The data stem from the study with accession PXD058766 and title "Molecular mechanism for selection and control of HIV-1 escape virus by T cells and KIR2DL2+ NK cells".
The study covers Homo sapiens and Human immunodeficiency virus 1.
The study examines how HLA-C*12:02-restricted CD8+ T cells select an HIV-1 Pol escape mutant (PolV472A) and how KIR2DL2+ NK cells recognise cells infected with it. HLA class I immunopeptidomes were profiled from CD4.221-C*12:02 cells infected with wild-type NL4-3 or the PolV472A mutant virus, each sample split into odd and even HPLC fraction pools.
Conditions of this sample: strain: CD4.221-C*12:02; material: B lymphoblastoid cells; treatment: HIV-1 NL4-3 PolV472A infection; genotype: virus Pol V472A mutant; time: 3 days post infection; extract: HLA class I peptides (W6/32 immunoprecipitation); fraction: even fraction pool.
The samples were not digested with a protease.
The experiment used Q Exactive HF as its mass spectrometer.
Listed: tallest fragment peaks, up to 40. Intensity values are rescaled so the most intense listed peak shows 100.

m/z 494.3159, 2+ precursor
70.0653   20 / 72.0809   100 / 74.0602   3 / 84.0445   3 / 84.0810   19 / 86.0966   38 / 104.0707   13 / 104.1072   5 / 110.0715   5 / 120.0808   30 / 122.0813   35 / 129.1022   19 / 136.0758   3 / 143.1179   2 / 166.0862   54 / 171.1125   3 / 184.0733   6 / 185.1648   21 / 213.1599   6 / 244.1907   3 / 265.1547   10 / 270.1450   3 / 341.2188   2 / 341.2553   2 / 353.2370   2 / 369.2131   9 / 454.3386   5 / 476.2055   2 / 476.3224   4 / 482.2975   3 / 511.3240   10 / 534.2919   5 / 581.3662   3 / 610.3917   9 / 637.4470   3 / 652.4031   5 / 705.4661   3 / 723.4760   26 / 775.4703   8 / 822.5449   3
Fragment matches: 70.0653 imm P; 72.0809 imm V; 74.0602 imm T; 84.0810 imm K-NH3; 86.0966 imm L/I; 120.0808 imm F; 143.1179 int. AV-CO; 166.0862 y1; 171.1125 int. AV; 185.1648 a2; 213.1599 b2; 265.1547 y2; 270.1450 int. PTA; 341.2553 b3; 353.2370 b7-H2O 2+; 369.2131 int. PTAV; 454.3386 b4; 534.2919 y5; 705.4661 b7-H2O; 723.4760 b7; 775.4703 y7; 822.5449 b8
Rank 1: VLKLPTAVF
Estimated confidence: 99%
Formula: C49H82N10O11
Monoisotopic mass: 986.6165 Da
Precursor error: +0.8 ppm
Explained intensity: 74%
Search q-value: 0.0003
Order not shown by the fragments: V1-L2, P5-A7